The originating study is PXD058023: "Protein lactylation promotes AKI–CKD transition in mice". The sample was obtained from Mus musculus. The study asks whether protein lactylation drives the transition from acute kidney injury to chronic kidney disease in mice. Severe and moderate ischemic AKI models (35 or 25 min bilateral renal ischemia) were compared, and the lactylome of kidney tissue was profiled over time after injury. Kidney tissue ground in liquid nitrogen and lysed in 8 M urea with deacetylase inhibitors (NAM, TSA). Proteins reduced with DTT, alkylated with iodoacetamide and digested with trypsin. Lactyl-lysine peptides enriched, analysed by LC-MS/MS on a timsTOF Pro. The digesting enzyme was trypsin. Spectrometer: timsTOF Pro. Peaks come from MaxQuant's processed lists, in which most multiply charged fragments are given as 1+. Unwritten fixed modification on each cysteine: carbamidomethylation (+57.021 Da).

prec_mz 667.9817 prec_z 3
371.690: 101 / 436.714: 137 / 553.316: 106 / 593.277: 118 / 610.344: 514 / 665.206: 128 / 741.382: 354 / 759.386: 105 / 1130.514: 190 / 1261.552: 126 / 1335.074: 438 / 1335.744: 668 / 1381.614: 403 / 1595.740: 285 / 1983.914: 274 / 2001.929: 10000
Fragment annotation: {"y8^2+": 436.714, "y5": 553.316, "y6": 610.344, "y7": 741.382, "b10": 1130.514, "b11": 1261.552, "y13": 1381.614, "y14": 1595.740, "p": 2001.929}
First choice: SGVYK[hydroxyisobutyryl]HEAGDMMGGHAIR
How sure: 40%
Not ruled out: none